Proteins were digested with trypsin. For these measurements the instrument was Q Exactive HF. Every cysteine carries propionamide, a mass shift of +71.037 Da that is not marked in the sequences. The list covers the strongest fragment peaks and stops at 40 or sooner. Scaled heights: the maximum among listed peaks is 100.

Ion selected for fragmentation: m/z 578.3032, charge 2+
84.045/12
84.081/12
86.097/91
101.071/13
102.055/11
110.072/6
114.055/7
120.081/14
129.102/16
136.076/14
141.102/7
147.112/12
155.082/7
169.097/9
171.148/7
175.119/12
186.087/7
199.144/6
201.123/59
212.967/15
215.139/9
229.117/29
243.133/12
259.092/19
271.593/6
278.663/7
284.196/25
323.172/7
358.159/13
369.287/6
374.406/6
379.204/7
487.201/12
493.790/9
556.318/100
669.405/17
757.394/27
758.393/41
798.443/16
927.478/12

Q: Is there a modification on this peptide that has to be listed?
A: No.

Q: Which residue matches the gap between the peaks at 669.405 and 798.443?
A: A gap of 129.038 fits glutamate (E), residue mass 129.043.

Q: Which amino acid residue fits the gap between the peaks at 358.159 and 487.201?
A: A difference of 129.042 is observed; it matches glutamate (E), residue mass 129.043.

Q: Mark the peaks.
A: 175.119 (y1), 556.318 (y5), 278.663 (y5(2+)), 669.405 (y6), 798.443 (y7), 927.478 (y8), 229.117 (b2), 358.159 (b3), 487.201 (b4), 201.123 (a2), 141.102 (PA-CO internal), 169.097 (PA internal), 186.087 (AN internal), 215.139 (LE-CO internal), 243.133 (LE internal), 259.092 (EE internal), 84.045 (E-H2O immonium), 86.097 (L/I immonium), 102.055 (E immonium)

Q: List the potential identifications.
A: DLEEIPANVR (prob. 99%)

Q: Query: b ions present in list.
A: b2, b3 and b4.